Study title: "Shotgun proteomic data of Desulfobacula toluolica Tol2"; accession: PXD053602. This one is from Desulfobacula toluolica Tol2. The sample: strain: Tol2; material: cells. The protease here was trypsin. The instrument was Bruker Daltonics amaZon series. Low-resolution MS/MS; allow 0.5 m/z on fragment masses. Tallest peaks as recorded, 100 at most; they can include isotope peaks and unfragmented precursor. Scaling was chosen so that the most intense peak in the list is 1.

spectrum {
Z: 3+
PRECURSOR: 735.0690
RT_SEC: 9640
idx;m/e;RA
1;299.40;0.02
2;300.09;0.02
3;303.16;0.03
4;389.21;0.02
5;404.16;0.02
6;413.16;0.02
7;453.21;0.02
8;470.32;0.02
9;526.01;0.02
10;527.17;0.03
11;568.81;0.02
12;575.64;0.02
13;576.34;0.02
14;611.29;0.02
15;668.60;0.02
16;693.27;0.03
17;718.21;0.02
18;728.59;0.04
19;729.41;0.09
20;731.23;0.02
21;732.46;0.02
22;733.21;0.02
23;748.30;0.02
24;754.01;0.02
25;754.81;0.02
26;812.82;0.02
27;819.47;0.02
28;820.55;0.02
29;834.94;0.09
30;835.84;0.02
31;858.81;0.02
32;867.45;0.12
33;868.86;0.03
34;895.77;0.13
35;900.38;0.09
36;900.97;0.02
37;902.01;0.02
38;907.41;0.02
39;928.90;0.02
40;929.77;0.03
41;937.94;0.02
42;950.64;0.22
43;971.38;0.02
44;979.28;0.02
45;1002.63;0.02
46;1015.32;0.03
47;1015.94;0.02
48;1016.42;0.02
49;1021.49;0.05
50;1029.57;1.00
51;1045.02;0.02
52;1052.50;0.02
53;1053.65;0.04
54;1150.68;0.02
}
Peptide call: SLVIGPAGENLVAYANVMTGVK [0.90]
Mass error: +6.0 ppm | Matched intensity: 25% | Cleavages seen: 9 of 21 | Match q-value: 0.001 | Precursor neutral mass: 2202.185 Da | Order not shown by the fragments: S1-I4, P6-V12, N16-V17, G20-K22
Fragment assignments: y3 at 303.16, b13 2+ at 611.29, b15 2+ at 728.59, precursor-H2O 3+ at 729.41, y8 at 819.47, b17 2+ at 834.94, y17 2+ at 867.45, y18 2+ at 895.77, b18 2+ at 900.38, y10 at 1053.65, b12 at 1150.68